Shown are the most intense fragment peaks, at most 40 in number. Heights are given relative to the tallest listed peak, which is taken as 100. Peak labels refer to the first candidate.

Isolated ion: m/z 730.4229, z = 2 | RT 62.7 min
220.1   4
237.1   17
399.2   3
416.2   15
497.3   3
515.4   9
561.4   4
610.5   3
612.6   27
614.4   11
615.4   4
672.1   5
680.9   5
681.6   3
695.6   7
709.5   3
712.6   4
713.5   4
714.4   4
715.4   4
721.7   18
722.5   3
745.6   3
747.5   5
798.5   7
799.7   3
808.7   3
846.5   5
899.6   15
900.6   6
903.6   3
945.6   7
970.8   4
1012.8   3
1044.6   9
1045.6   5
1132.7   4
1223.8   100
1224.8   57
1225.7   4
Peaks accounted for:
  416.2 y4+
  515.4 y5+
  614.4 y6+
  798.5 y8+
  899.6 y9+
  1012.8 y10+
  1223.8 y12+
  612.6 y12++
  680.9 y13++
  237.1 b2+
  561.4 b5+
  846.5 b8+
  945.6 b9+
  1044.6 b10+
  399.2 y4-NH3+
  497.3 y5-H2O+
  709.5 y7-H2O+
  220.1 b2-NH3+
  715.4 b7-H2O+
  721.7 precursor-H2O++
  615.4 y6+ 13C
  799.7 y8+ 13C
  900.6 y9+ 13C
  1045.6 b10+ 13C
  1224.8 y12+ 13C
Potential peptides: {"VHPNITAIVVPGSR": "near certain, 99%"}
Elemental formula: C65H110N20O18 | Calculated mass: 1458.8307 Da | Error: +0.4 ppm | Backbone bonds with an ion: 8 of 13 | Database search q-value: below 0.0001 | Source protein: 3-isopropylmalate dehydratase large subunit (leuC, A6QIQ5) | Precursor neutral mass: 1458.831 Da

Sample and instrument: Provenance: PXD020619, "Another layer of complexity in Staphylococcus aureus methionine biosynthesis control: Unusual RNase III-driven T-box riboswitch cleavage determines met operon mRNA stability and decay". Species of origin: Staphylococcus aureus subsp. aureus str. Newman. The sample: strain: Newman; material: cells; medium: chemically defined medium without methionine; treatment: methionine addition after methionine deprivation; dose: 10 mM methionine; time: 240 min after methionine addition; method: Orbitrap Elite, label-free. The proteins had been digested by trypsin. Fragmentation was done with CID. Expect fragment mass errors of up to 0.5 m/z.